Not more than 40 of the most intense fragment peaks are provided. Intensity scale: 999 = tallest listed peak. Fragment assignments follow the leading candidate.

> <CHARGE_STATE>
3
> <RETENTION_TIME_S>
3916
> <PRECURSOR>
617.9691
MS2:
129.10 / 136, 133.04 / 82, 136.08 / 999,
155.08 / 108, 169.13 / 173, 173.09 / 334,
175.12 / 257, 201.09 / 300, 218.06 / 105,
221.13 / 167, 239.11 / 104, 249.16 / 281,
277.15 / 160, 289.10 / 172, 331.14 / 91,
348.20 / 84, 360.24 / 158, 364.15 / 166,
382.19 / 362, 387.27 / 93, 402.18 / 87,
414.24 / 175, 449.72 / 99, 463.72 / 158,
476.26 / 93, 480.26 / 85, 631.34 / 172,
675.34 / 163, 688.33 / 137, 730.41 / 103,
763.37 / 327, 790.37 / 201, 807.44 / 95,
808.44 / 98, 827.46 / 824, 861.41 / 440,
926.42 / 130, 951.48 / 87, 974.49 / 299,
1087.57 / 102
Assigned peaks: 175.12 y1 | 360.24 y3 | 675.34 y6 | 790.37 y7 | 861.41 y8 | 974.49 y9 | 1087.57 y10 | 688.33 y13^2+ | 201.09 b2 | 364.15 b3 | 173.09 a2 | 218.06 internal-GC(+57.02) | 249.16 internal-YL-28 | 277.15 internal-YL | 289.10 internal-AGC(+57.02) | 331.14 internal-GC(+57.02)L | 402.18 internal-LAGC(+57.02) | 133.04 Imm-C(cam) | 136.08 Imm-Y
Candidate: AEYLAGC(+57.02)LLADAEDGKR, probability 0.99
PTMs: carbamidomethylation on C7 | Elemental formula: C78H126N22O28S | Calculated mass: 1850.8833 Da | Matched intensity: 55% | Cleavages seen: 10 of 16 | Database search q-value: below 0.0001 | Precursor neutral mass: 1850.885 Da | Stretches of unproven order: A1-E2, A5-C7, A12-D14, G15-K16

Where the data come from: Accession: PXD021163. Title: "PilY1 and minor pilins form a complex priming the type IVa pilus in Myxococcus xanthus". Derived from Myxococcus xanthus DK 1622. Recorded for this sample: strain: DK1622 derivative. The enzyme used for digestion was trypsin. Spectrometer: Q Exactive.